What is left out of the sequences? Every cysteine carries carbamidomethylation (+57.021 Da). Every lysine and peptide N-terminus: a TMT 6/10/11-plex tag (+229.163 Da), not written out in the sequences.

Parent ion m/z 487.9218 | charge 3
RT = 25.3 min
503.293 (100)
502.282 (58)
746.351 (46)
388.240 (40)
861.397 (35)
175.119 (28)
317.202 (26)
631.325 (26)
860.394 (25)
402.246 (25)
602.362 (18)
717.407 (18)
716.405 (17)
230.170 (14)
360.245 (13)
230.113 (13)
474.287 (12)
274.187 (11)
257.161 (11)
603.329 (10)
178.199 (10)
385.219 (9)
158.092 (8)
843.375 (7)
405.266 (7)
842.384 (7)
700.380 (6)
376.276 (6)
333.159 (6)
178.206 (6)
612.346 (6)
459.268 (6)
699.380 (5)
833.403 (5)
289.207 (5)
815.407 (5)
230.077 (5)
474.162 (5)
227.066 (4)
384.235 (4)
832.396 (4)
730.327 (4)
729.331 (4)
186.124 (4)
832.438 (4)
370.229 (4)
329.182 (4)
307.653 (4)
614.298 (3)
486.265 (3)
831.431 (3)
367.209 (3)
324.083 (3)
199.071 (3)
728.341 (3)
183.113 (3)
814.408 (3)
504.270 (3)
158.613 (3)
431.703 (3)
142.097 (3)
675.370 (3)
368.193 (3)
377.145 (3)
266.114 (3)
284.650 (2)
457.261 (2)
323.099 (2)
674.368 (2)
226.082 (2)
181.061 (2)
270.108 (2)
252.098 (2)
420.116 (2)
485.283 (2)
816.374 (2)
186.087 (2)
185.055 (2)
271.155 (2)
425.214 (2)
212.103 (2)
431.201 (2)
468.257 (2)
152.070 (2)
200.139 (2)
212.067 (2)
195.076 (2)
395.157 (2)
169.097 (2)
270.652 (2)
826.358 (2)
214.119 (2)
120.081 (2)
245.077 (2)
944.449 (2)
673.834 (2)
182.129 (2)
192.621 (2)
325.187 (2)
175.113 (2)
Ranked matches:
* SANEDNVTQVR, 99%
Precursor mass error: +0.9 ppm
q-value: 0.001
Protein match: Catalase (Cat, P24270)
Species: Mus musculus
Observed mass: 1460.744 Da
Residues the ladder does not order: none
Peak identities: 503.293: y4 | 502.282: b3 | 746.351: b5 | 388.240: b2 | 175.119: y1 | 317.202: b1 | 631.325: b4 | 860.394: b6 | 402.246: y3 | 602.362: y5 | 716.405: y6 | 230.170: whole tag | 360.245: a2 | 230.113: int(TQ) | 474.287: a3 | 274.187: y2 | 257.161: y2-NH3 | 603.329: a4 | 385.219: y3-NH3 | 158.092: y1-NH3 | 843.375: b6-NH3 | 842.384: b6-H2O | 699.380: y6-NH3 | 289.207: a1 | 230.077: int(DN) | 227.066: int(ED-H2O) | 384.235: y3-H2O | 832.396: a6 | 729.331: b5-NH3 | 186.124: int(NV-CO) | 370.229: b2-H2O | 329.182: int(VTQ) | 614.298: b4-NH3 | 486.265: y4-NH3 | 831.431: y7 | 728.341: b5-H2O | 814.408: y7-NH3 | 485.283: y4-H2O | 186.087: int(AN) | 212.103: int(TQ-H2O) | 214.119: int(NV) | 245.077: int(ED)

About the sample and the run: organism=Mus musculus. Experimental condition: run type: fraction series; material: liver; genotype: Hlcs floxed; time: 24 h fasted; tmt mix: eGFP-injected control and iCre-injected Hlcs liver knockout; fraction: 16. Digestion enzyme: trypsin. Spectra were recorded on Orbitrap Fusion Lumos using HCD fragmentation.